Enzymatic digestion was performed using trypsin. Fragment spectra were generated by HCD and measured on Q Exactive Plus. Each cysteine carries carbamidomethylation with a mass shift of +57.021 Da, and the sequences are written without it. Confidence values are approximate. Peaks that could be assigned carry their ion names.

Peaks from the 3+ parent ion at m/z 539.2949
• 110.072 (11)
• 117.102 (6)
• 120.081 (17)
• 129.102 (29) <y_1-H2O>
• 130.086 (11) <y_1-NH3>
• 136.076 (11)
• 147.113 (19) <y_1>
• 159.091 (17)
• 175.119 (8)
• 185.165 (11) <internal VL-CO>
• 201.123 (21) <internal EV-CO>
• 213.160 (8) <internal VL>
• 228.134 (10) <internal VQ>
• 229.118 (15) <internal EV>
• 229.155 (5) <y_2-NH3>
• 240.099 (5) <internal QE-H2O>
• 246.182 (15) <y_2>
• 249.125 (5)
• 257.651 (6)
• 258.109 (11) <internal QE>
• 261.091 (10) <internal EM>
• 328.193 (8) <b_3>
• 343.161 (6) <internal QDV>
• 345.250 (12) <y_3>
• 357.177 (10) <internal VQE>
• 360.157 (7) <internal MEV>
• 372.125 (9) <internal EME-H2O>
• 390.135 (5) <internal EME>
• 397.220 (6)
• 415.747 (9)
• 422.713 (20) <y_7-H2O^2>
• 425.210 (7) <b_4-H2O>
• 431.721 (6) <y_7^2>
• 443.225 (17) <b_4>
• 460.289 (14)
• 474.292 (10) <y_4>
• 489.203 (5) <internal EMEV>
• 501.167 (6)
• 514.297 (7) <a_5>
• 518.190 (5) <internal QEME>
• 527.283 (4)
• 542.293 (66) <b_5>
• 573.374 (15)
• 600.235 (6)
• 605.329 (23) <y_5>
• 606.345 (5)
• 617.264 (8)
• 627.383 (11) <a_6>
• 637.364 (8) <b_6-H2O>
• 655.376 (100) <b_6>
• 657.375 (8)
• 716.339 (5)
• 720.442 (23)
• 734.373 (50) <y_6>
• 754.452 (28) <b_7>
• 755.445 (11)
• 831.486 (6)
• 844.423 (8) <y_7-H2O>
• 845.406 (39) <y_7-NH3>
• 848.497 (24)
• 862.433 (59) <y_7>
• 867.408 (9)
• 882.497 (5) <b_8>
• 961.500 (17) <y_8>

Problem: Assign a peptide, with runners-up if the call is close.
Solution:
* KAQDVLVQEMEVVK - very high

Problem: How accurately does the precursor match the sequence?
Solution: Calc. m/z 539.2956, error -1.4 ppm.

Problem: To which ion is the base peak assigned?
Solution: It is b_6 at m/z 655.376: the first 6 residues (KAQDVL), charge 1+.